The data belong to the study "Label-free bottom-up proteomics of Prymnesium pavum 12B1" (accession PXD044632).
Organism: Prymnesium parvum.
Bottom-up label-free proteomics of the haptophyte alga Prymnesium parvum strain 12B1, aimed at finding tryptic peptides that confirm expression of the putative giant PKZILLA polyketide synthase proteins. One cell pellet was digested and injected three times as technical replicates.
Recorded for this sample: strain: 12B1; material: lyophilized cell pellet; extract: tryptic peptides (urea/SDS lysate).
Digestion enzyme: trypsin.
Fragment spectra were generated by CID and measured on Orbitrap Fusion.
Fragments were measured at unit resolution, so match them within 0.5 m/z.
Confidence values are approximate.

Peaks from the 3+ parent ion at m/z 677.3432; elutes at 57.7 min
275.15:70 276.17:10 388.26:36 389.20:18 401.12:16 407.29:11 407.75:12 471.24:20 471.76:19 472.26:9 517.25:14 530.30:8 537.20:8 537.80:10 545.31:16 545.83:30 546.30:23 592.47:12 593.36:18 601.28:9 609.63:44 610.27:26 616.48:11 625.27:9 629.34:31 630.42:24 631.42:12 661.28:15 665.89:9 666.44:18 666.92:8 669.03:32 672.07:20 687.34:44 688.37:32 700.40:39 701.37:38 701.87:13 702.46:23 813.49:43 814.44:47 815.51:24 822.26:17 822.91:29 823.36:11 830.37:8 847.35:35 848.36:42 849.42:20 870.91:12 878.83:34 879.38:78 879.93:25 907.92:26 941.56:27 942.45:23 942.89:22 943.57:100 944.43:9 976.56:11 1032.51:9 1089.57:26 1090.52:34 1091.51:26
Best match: MREIVAIQGGQC[+57.0215]GNQIGAK [secure]
PTMs: carbamidomethylation on C12; Molecular formula: C83H144N28O27S2; Calculated monoisotopic mass: 2029.0197 Da; Error: -5.9 ppm; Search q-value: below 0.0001; Precursor neutral mass: 2029.008 Da; Order taken from the database: M1-I4, G10-Q11, G13-Q15, G17-K19
Marked peaks:
| m/z | ion |
|---|---|
| 275.15 | y3 |
| 388.26 | y4 |
| 407.29 | b7 2+ |
| 471.24 | b8 2+ |
| 530.30 | b4 |
| 545.31 | y11 2+ |
| 592.47 | b11 2+ |
| 609.63 | y12 2+ |
| 629.34 | b5 |
| 665.89 | y13 2+ |
| 687.34 | y7 |
| 700.40 | b6 |
| 813.49 | b7 |
| 830.37 | y8-NH3 |
| 847.35 | y8 |
| 878.83 | b16 2+ |
| 941.56 | b8 |
| 1032.51 | y10 |
| 1089.57 | y11 |